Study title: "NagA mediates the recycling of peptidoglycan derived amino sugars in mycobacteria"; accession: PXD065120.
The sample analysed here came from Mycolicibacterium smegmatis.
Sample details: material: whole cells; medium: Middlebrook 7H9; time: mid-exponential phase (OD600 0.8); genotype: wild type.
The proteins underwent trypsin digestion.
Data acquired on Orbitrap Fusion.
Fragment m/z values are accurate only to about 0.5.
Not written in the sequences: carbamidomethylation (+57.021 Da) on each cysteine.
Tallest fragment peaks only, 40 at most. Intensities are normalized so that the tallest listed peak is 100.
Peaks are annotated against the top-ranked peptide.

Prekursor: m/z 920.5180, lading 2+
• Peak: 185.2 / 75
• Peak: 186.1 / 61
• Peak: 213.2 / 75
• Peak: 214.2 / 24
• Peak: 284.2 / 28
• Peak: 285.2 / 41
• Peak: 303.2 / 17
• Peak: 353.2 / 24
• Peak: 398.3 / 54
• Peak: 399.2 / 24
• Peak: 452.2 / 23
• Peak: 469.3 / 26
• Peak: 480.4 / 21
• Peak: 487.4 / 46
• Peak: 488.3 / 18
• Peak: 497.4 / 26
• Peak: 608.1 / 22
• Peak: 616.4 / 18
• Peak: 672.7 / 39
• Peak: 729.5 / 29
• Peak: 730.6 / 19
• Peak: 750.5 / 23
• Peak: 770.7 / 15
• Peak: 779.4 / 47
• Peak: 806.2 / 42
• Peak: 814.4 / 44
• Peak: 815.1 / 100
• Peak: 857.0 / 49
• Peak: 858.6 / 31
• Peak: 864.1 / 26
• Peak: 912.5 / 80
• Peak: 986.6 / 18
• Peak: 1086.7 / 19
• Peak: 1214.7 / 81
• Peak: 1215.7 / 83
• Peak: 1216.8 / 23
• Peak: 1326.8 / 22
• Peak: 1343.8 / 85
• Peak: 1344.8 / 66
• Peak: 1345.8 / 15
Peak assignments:
y2: 303.2
y4: 487.4
y5: 616.4
y6: 729.5
y7: 858.6
y8: 986.6
y11: 1214.7
y11^2: 608.1
y12: 1343.8
y12^2: 672.7
y14^2: 779.4
y15^2: 814.4
y16^2: 864.1
b2: 213.2
b3: 284.2
b4: 398.3
b5: 497.4
y2-H2O: 285.2
y12-NH3: 1326.8
b5-NH3: 480.4
a2: 185.2
a5 or y4-H2O: 469.3
y4 13C: 488.3
y12 13C: 1344.8
Top candidate: LVANVEGGNKELEALRK, 0.99
Formula: C79H138N24O26 | Precursor mass error: +0.0 ppm | Explained intensity: 60% | Source protein: Ketol-acid reductoisomerase (NADP(+)) (ilvC, A0QUX8) | Protein's organism: Mycolicibacterium smegmatis | Observed mass: 1839.021 Da | Stretches of unproven order: G7-N9, A14-L15, R16-K17